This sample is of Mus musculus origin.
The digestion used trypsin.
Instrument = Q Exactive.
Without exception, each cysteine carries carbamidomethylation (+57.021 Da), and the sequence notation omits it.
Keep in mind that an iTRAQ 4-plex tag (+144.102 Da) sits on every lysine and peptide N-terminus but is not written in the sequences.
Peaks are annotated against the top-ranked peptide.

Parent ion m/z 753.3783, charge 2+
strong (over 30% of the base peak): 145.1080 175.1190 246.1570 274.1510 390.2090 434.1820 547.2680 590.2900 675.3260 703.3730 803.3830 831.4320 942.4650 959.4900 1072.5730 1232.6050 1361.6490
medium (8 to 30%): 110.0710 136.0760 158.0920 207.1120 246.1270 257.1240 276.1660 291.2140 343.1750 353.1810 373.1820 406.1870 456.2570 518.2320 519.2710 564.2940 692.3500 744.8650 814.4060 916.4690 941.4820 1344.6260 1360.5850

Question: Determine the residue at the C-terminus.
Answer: That is arginine (R).

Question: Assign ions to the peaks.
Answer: 145.1080 tag ion | 158.0920 y1-NH3 | 175.1190 y1 | 246.1570 a1 | 257.1240 QQ internal | 274.1510 b1 | 276.1660 y2 | 373.1820 y3-NH3 | 390.2090 y3 | 406.1870 a2 | 434.1820 b2 | 519.2710 a3 | 547.2680 b3 | 590.2900 y5 | 675.3260 b4 | 703.3730 y6 | 744.8650 prec-NH3^2+ | 803.3830 b5 | 814.4060 y7-NH3 | 831.4320 y7 | 916.4690 b6 | 941.4820 y8-H2O | 942.4650 y8-NH3 | 959.4900 y8 | 1072.5730 y9 | 1232.6050 y10

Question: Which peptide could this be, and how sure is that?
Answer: ECIQQLAENTR
ID confidence: 99%
Runners-up: n/a

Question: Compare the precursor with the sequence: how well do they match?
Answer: Using the theoretical m/z of 753.3786, one obtains an error of -0.4 ppm.

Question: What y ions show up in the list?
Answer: y1, y2, y3, y5, y6, y7, y8, y9 and y10.

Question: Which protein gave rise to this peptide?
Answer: Serine palmitoyltransferase 2 (Sptlc2, P97363), residues 435 to 445 (shared; other genes: 1).

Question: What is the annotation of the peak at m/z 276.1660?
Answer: m/z 276.1660 is identified as y2, representing the last 2 residues (TR), charge 1+.